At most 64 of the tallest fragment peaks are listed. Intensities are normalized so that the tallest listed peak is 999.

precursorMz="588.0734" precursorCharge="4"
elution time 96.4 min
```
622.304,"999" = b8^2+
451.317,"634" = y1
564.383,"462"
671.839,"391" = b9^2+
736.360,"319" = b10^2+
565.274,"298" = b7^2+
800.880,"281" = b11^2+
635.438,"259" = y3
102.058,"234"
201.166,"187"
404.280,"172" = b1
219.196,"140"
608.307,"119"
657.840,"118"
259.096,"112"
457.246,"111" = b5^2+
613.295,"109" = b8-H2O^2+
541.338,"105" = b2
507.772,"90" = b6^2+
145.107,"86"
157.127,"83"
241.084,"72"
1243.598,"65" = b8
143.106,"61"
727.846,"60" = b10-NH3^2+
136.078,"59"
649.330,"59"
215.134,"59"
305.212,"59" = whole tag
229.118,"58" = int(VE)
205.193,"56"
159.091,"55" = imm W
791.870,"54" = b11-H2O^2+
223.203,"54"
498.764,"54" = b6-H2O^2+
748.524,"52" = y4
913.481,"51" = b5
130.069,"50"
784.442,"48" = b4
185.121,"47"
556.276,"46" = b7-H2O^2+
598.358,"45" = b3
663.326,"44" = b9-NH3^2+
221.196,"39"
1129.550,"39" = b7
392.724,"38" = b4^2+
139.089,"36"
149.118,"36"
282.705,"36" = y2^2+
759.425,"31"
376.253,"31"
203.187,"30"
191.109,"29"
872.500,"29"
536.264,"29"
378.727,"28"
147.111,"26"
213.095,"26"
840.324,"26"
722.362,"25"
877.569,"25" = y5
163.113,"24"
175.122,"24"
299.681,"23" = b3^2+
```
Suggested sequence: (+304.21)-VHGWETDNVEEIAIK(+304.21) via the M+1 peak
Match confidence: good
Molecular formula: C91[13C]14H166N26[15N]2O32; Calculated monoisotopic mass: 2347.2633 Da; Cleavages seen: 14 of 14; Neutral mass: 2348.264 Da (M+1 peak); Order not shown by the fragments: none

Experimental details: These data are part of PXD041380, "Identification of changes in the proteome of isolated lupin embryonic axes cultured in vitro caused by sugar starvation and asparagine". Organisms in this study: Lupinus albus and Lupinus mutabilis. Sample details: material: embryonic axes; time: 96 h in vitro culture; medium: Heller medium. The sample was digested using trypsin. Instrument | Q Exactive.